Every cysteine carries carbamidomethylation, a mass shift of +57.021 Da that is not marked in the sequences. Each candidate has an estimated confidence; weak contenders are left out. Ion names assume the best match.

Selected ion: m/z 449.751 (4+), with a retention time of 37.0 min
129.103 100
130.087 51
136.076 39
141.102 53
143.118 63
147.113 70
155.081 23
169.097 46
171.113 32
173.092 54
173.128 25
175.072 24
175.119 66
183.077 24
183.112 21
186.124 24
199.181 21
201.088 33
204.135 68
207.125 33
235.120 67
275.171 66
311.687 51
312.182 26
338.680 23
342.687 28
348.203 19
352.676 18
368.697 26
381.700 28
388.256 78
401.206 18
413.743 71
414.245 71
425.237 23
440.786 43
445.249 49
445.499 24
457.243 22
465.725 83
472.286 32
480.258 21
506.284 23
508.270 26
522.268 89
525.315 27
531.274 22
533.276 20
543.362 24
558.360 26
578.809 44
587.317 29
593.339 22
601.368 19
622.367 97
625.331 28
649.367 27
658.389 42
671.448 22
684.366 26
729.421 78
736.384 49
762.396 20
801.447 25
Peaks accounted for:
  147.113 y1
  204.135 y2
  275.171 y3
  388.256 y4
  525.315 y5
  622.367 y6
  311.687 y6^2
  201.088 b2
  531.274 b9^2
  129.103 y1-18
  130.087 y1-17
  186.124 y2-18
  593.339 y11-18^2
  183.077 b2-18
  352.676 b6-18^2
  401.206 b7-18^2
  465.725 b8-18^2
  522.268 b9-18^2
  578.809 b10-18^2
  173.092 a2
  445.249 parent-18^4
  445.499 parent-17^4
  348.203 int IPH
Assignment: EAVHREPELIPHLAGK
Match confidence: 99%
Monoisotopic mass: 1794.9741 Da; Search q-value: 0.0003; Precursor neutral mass: 1794.975 Da

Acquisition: This one is from Myxococcus xanthus DK 1622. The study asks how PilY1 and four minor pilins contribute to type IVa pilus extension in Myxococcus xanthus. Label-free proteomics was used on whole-cell extracts of cells grown on CTT agar and on pull-downs of tagged PilY1.3 or PilW3 against tagged GFP controls, to find interaction partners within the pilus machine. Proteins were digested with trypsin. Run on Q Exactive.